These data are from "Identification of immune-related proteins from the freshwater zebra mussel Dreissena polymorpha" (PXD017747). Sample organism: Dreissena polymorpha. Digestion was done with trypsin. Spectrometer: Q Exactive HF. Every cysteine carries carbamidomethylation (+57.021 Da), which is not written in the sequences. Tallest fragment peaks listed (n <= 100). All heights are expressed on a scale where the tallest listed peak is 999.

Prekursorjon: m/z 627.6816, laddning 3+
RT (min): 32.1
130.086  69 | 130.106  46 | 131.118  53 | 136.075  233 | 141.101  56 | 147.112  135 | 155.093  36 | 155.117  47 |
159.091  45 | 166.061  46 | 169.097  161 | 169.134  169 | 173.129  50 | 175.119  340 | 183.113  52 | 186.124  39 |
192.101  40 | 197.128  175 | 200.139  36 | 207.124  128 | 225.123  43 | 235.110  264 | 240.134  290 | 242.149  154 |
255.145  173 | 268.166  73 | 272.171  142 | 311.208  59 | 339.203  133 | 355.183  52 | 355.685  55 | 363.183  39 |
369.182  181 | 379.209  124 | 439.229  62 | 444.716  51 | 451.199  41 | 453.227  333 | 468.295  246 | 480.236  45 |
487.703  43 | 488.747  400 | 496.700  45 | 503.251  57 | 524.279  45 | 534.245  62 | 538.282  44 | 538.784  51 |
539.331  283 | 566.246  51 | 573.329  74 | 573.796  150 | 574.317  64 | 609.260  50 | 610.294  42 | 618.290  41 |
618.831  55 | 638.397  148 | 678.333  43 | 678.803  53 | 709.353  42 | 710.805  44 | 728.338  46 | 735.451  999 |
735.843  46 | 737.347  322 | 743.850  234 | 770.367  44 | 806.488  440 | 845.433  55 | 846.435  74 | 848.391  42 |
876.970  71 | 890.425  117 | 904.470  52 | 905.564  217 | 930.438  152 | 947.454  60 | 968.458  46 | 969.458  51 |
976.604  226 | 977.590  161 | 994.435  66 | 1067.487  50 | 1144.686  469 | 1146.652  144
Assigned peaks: 175.119: y1+ +R, 272.171: y2+ +P, 186.124: y3++ +V, 468.295: y4+ +P, 539.331: y5+ +A, 638.397: y6+ +V, 735.451: y7+ +P, 806.488: y8+ +A, 905.564: y9+ +V, 976.604: y10+ +A, 1144.686: y12+ +PA, 876.970: y18++, 200.139: b2+ +KA, 503.251: b5+ +SSE, 737.347: b7+ +PH, 369.182: b7++, 453.227: b9++ +PA, 488.747: b10++ +A, 538.282: b11++ +V, 573.796: b12++ +A, 255.145: y2-NH3+, 183.113: b2-NH3+, 444.716: b9-NH3++, 480.236: b10-NH3++, 141.101: int(PA-CO), 169.097: int(PA), 169.134: int(PV-CO), 197.128: int(PV), 240.134: int(PAA), 242.149: int(AAV), 268.166: int(VAP), 339.203: int(PAAV), 538.784: b11++ iso1
Suggested sequence: KASSEPHPAAVAPVAPVPR
ID confidence: near certain
Modified residues: none
Calculated mass: 1880.0268 Da
Bonds covered: 14 of 18
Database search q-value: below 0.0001
Order taken from the database: S3-E5, P6-H7, P8-A9